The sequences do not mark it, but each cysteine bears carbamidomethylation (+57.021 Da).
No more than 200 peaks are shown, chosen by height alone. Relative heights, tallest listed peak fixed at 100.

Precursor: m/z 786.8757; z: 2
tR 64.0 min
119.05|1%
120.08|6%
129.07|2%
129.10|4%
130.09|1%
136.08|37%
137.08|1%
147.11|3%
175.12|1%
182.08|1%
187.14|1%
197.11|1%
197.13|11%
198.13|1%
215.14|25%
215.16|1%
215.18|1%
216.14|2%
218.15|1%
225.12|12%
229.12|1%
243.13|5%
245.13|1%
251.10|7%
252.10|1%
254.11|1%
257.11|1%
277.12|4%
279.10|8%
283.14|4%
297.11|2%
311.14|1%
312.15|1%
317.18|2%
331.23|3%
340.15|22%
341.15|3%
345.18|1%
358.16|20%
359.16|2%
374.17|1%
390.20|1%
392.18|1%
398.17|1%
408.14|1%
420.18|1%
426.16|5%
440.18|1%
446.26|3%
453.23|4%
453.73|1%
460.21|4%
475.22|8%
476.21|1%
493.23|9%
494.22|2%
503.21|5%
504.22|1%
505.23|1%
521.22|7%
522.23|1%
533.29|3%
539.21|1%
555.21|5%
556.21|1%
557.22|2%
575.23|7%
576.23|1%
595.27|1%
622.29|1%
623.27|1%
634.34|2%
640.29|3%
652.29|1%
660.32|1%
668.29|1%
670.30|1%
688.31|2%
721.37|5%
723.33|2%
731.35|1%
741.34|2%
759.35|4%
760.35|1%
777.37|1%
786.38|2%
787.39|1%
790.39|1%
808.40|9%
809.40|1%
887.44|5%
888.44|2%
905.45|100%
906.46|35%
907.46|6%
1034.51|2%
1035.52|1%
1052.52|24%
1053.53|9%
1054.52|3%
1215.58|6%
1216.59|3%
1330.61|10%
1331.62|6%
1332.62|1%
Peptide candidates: {"EIDYFPSSTSDLAK": 0.99}
Mods: none; Elemental formula: C70H105N15O26; Theoretical neutral mass: 1571.7355 Da; Backbone bonds with an ion: 12 of 13; Protein: Adenylosuccinate synthetase (100116750, A0A7M7G2D9); Location: 384-397; Organism: Nasonia vitripennis; Precursor neutral mass: 1571.737 Da
Peaks accounted for: immonium F (120.08); y1-18 (129.10); y1-17 (130.09); immonium Y (136.08); immonium Y+i (137.08); y1 (147.11); a2 (215.14); a2+i (216.14); y2 (218.15); b2-18 (225.12); internal-ID (229.12); b2 (243.13); internal-FP (245.13); internal-DY-28 (251.10); internal-DY (279.10); internal-YF-28 (283.14); internal-YF (311.14); y3 (331.23); b3-18 (340.15); b3-18+i (341.15); b3 (358.16); b3+i (359.16); internal-IDY (392.18); internal-DYF (426.16); y4 (446.26); y9^2 (453.23); y9^2+i (453.73); a4 (493.23); b4-18 (503.21); b4-18+i (504.22); b4 (521.22); b4+i (522.23); y5 (533.29); internal-PSSTSD (575.23); internal-PSSTSD+i (576.23); y6 (634.34); a5 (640.29); b5 (668.29); y7 (721.37); y8-18 (790.39); y8 (808.40); y8+i (809.40); y9-18 (887.44); y9-18+i (888.44); y9 (905.45); y9+i (906.46); y9+2i (907.46); y10-18 (1034.51); y10-18+i (1035.52); y10 (1052.52); y10+i (1053.53); y11 (1215.58); y11+i (1216.59); y12 (1330.61); y12+i (1331.62); y12+2i (1332.62)

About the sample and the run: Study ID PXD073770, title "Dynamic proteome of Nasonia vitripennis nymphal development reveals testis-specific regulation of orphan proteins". The biological material was derived from Nasonia vitripennis. Protein digestion was performed with trypsin. Spectrometer: Q Exactive HF.